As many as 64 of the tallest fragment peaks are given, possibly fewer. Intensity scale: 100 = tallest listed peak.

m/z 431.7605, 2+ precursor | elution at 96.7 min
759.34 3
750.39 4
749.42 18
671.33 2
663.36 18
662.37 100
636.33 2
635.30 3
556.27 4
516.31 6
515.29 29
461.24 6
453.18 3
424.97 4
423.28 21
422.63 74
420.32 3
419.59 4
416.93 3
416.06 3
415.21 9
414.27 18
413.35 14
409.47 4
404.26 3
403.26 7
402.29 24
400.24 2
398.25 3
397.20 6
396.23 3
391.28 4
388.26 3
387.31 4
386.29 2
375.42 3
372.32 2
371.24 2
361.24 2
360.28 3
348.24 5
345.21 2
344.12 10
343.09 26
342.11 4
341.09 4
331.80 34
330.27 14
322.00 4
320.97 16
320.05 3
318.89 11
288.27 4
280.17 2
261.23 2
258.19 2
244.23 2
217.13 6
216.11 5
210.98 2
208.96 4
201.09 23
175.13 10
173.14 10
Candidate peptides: {"LSFLNLR": 0.99}
Molecular formula: C40H67N11O10 | Error: -0.9 ppm | Matched intensity: 61% | Bond coverage: 6 of 6 | Protein match: Ankyrin-1 (CGI_10024023, K1QTQ8) | Order not fixed by the main ion series: none
Peak assignments: y5 662.37, p-H2O++ 422.63, y5++ 331.80, y4 515.29, y3 402.29, b2 201.09, y6 749.42, y5 13C 663.36, b3-H2O 330.27, y1 175.13, a2 173.14, y3 13C 403.26, y4 13C 516.31, b4 461.24, b3 348.24, y2 288.27, y6 13C 750.39, b6-NH3 671.33

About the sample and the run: Origin (species): Magallana gigas. Sample details: material: gill mitochondria; extract: phosphoprotein-enriched mitochondrial proteins. The protease here was trypsin. Fragment ions were generated by CID. Fragment tolerance: 0.5 m/z.